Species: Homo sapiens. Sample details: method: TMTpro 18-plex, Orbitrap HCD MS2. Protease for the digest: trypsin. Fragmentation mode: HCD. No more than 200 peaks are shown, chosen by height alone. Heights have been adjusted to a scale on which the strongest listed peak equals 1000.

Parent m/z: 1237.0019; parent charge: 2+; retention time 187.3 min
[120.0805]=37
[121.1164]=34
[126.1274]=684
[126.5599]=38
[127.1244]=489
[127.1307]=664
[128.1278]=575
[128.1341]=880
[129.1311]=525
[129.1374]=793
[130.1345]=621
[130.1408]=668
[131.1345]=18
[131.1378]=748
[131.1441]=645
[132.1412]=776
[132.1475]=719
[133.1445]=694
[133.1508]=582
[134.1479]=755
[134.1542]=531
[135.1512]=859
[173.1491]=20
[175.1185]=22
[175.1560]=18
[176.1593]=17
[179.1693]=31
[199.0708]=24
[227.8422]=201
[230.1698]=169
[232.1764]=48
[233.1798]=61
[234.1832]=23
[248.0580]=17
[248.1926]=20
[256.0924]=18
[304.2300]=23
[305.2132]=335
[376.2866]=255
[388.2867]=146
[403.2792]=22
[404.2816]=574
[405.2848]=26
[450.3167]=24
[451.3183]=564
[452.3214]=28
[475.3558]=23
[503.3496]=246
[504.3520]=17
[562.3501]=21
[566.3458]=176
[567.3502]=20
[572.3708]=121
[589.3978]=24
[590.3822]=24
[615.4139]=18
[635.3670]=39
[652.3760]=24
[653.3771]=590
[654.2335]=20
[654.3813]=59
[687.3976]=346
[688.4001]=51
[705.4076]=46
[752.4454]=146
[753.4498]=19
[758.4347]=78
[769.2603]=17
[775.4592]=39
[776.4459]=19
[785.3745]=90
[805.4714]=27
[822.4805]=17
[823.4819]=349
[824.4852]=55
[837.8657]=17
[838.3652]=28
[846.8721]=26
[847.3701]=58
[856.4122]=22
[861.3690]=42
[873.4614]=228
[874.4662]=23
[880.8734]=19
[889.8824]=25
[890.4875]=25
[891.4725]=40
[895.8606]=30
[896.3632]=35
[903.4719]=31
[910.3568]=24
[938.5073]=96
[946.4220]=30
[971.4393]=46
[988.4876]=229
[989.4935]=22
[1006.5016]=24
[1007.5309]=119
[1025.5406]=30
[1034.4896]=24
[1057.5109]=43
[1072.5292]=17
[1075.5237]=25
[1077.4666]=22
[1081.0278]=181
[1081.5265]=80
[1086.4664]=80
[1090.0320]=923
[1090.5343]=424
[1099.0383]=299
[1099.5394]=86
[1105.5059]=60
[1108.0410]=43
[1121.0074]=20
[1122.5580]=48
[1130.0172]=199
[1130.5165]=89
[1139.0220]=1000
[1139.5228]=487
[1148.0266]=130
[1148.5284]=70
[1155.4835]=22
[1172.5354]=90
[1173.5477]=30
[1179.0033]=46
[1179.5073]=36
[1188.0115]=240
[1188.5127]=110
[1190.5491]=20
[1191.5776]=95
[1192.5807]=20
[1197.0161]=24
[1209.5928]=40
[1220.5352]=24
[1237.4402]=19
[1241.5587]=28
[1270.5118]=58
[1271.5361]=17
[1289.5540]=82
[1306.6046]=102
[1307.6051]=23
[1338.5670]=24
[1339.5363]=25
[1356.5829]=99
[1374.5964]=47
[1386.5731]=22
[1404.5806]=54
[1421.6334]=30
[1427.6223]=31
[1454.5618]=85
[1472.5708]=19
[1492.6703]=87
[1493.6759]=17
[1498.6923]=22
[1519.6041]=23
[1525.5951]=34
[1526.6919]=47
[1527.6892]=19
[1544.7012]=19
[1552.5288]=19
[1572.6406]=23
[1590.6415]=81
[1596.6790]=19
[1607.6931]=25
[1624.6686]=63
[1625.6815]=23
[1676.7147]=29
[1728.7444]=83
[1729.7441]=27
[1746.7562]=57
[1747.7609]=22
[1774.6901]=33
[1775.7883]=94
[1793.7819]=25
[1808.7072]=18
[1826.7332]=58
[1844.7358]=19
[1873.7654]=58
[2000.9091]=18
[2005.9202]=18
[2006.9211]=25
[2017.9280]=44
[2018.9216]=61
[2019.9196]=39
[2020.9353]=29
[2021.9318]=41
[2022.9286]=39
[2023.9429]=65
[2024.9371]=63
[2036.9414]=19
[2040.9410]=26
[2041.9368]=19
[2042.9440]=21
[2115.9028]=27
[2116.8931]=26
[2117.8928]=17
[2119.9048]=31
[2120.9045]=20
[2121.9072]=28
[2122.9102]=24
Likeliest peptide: [TMTpro]-VVS[Phospho]DADDS[Phospho]DS[Phospho]DAVSDK[TMTpro] (prob. 0.95)
Matched intensity: 68%
Cleavages seen: 14 of 15
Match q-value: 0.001
From protein: Protein IWS1 homolog (IWS1, Q96ST2)
Location: 413-428
Protein's organism: Homo sapiens
Neutral mass: 2471.989 Da
Order not fixed by the main ion series: S3-D4
Explained peaks:
451.3183: y1+ +K[TMTpro]
566.3458: y2+ +D
653.3771: y3+ +S
752.4454: y4+ +V
823.4819: y5+ +A
938.5073: y6+ +D
1105.5059: y7+ +S[Phospho]
1220.5352: y8+ +D
404.2816: b1+ +[TMTpro]-V
503.3496: b2+ +V
785.3745: b4+ +S[Phospho]D
856.4122: b5+ +A
971.4393: b6+ +D
1086.4664: b7+ +D
635.3670: y3-H2O+
805.4714: y5-H2O+
1007.5309: y7-H3PO4+
1122.5580: y8-H3PO4+
1289.5540: y9-H3PO4+
1404.5806: y10-H3PO4+
1519.6041: y11-H3PO4+
1590.6415: y12-H3PO4+
572.3708: b3-H3PO4+
687.3976: b4-H3PO4+
758.4347: b5-H3PO4+
873.4614: b6-H3PO4+
988.4876: b7-H3PO4+
1155.4835: b8-H3PO4+
1270.5118: b9-H3PO4+
1552.5288: b11-H3PO4+
376.2866: a1+
475.3558: a2+
1188.0115: prec-H3PO4++
305.2132: intact tag
126.1274: tag reporter
127.1244: tag reporter
127.1307: tag reporter
128.1278: tag reporter
128.1341: tag reporter
129.1311: tag reporter
129.1374: tag reporter
130.1345: tag reporter
130.1408: tag reporter
131.1345: tag reporter
131.1378: tag reporter
131.1441: tag reporter
132.1412: tag reporter
132.1475: tag reporter
133.1445: tag reporter
133.1508: tag reporter
134.1479: tag reporter
134.1542: tag reporter
135.1512: tag reporter
405.2848: b1+ M+1
452.3214: y1+ M+1
504.3520: b2+ M+1
567.3502: y2+ M+1
654.3813: y3+ M+1
688.4001: b4-H3PO4+ M+1
753.4498: y4+ M+1
824.4852: y5+ M+1
874.4662: b6-H3PO4+ M+1
989.4935: b7-H3PO4+ M+1
1188.5127: prec-H3PO4++ M+1